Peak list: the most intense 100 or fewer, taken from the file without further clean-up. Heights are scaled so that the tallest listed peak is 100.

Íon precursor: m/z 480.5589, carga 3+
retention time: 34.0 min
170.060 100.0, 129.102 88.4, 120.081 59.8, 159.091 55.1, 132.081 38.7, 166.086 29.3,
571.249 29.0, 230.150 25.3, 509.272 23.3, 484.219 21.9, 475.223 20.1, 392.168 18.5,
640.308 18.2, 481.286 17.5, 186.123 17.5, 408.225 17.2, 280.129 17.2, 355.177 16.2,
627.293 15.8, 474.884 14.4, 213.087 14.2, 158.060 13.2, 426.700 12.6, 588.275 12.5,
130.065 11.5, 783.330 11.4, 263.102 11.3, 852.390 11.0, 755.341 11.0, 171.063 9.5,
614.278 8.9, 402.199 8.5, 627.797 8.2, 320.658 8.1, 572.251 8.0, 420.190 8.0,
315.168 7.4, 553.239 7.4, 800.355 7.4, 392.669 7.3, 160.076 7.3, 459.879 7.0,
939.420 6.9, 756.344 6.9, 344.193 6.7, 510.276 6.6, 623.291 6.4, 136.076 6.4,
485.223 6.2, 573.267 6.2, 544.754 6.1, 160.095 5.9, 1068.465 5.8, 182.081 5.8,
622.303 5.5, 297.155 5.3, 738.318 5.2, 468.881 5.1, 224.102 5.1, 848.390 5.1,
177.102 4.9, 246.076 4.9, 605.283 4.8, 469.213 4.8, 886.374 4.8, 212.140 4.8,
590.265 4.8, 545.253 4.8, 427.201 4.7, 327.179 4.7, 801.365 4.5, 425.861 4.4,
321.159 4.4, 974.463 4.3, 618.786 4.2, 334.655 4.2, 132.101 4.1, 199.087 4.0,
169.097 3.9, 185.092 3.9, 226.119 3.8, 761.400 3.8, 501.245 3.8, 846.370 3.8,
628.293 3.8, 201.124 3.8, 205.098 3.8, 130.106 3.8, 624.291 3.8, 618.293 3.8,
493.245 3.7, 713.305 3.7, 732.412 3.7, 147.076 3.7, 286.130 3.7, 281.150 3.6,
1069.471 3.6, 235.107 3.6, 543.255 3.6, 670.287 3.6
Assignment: WGKESPDMTKNF
Certainty: 0.99
Modified residues: none
Elemental formula: C64H94N16O20S
Precursor error: -0.2 ppm
Explained intensity: 59%
Bond coverage: 10 of 11
From protein: Nucleolysin TIAR (TIAL1, Q01085)
Taxon: Homo sapiens
Observed mass: 1438.655 Da
Stretches of unproven order: G2-K3
Assigned peaks: immonium F (120.08), immonium W (159.09), immonium W isotope (160.10), y1 (166.09), int. SP (185.09), int. GK (186.12), int. TK-18 (212.14), int. PD (213.09), int. TK (230.15), y2-17 (263.10), y2 (280.13), b5-17^2 (286.13), int. GKE-18 (297.16), int. GKE (315.17), y5^2 (320.66), y5^2 isotope (321.16), b6-17^2 (334.66), int. TKN (344.19), b3-17 (355.18), b7-17^2 (392.17), b7-17^2 isotope (392.67), int. GKES (402.20), y3 (408.23), y7^2 (426.70), y7^2 isotope (427.20), precursor-17^3 (474.88), precursor-17^3 isotope (475.22), b4-17 (484.22), b4-17 isotope (485.22), b4 (501.25), y4 (509.27), y4 isotope (510.28), b5-17 (571.25), b5-17 isotope (572.25), int. PDMTK (573.27), b5 (588.28), y10-17^2 (590.27), y11-18^2 (618.29), y11-17^2 (618.79), y5-18 (622.30), y5-17 (623.29), y5-17 isotope (624.29), y11^2 (627.29), y11^2 isotope (627.80), y11^2 2nd isotope (628.29), y5 (640.31), y6-17 (738.32), y6 (755.34), y6 isotope (756.34), b7-17 (783.33), b7 (800.36), b7 isotope (801.37), y7 (852.39), y8 (939.42), y9 (1068.47), y9 isotope (1069.47)

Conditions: The specimen is from Homo sapiens. Experimental condition: strain: HEK 293T; extract: chymotrypsin digest. The peptides come from proteins digested with chymotrypsin. Fragmentation was carried out by HCD, with Q Exactive as the instrument.